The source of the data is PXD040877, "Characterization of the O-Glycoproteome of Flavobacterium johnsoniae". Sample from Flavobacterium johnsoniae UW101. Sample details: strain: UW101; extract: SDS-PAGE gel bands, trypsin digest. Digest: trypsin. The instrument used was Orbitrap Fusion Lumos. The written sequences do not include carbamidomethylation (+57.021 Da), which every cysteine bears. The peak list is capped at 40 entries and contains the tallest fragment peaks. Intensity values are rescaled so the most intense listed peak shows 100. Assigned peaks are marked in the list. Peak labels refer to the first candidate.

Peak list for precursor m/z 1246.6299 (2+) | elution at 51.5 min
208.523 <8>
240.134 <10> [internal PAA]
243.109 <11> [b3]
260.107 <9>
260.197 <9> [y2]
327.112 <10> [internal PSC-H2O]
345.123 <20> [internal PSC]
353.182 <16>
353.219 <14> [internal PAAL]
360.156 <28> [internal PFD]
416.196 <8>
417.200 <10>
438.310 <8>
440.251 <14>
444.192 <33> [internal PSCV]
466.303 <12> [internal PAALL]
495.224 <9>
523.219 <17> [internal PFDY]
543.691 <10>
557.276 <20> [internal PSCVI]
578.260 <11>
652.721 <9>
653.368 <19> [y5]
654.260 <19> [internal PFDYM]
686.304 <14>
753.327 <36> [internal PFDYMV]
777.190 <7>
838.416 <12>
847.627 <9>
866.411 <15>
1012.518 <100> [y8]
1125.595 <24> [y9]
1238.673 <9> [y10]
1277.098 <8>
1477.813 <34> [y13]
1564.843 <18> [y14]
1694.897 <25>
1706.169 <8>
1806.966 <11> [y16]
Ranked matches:
* GANPSCVIESPAALLPFDYMVIK [90%]
PTMs: only the fixed ones
Elemental formula: C113H178N26O33S2
Theoretical neutral mass: 2491.2491 Da
Precursor error: -1.5 ppm
Backbone bonds with an ion: 9 of 22
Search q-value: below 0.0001
Protein match: DUF5977 domain-containing protein (Fjoh_2055, A5FI79)
Position in protein: 97-119
Species: Flavobacterium johnsoniae
Precursor neutral mass: 2491.245 Da